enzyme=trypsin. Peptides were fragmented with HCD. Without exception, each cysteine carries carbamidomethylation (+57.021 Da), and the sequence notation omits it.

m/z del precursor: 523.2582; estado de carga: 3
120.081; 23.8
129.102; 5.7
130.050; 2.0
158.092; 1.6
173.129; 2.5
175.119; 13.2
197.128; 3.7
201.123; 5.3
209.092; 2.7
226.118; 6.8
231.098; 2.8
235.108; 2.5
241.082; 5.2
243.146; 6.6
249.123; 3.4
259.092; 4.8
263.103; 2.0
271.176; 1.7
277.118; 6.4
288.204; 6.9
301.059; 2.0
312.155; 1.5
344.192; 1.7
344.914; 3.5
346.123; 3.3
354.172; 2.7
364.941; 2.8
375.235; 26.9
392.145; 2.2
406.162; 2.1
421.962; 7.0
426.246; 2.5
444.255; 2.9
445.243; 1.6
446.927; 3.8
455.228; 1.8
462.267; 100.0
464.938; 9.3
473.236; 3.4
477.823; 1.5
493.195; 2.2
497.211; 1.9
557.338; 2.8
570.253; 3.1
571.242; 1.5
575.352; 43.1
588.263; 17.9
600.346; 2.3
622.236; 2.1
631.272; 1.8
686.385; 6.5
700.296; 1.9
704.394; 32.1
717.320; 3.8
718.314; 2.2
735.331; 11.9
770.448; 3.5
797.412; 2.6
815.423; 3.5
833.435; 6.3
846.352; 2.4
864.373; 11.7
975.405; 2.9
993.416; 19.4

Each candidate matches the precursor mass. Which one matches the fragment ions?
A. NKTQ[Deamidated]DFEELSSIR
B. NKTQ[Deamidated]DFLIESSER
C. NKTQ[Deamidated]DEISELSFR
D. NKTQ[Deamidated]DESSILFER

A (NKTQ[Deamidated]DFEELSSIR). For the b and y ions, the match counts are 15 for A, 7 for B, 5 for C and 6 for D.

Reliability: 90%
Next best: KNTQ[Deamidated]DFEELSSIR (5%)
Ion assignments under the best match: {"y4+": 462.267, "y5+": 575.352, "y6+": 704.394, "y3+": 375.235, "imm. F": 120.081, "b8+": 993.416, "b5+": 588.263, "y1+": 175.119, "b6+": 735.331, "b7+": 864.373, "y2+": 288.204, "b2-NH3+": 226.118, "b2+": 243.146, "y6-H2O+": 686.385, "FE internal": 277.118, "y7+": 833.435, "LS internal": 201.123, "EE-H2O internal": 241.082, "EE internal": 259.092, "b6-H2O+": 717.320, "y7-H2O+": 815.423, "b4+": 473.236, "FE-CO internal": 249.123, "TQ[Deamidated]D internal": 346.123, "b5-H2O+": 570.253, "b8-H2O+": 975.405, "y4-H2O+": 444.255, "TQ[Deamidated] internal": 231.098, "y5-H2O+": 557.338, "LS-CO internal": 173.129, "DF-CO internal": 235.108, "TQ[Deamidated]DF internal": 493.195, "Q[Deamidated]DF internal": 392.145, "FEE internal": 406.162, "DF internal": 263.103, "b8++": 497.211, "b4-H2O+": 455.228, "b3+": 344.192, "y2-NH3+": 271.176, "y1-NH3+": 158.092, "y4-NH3+": 445.243}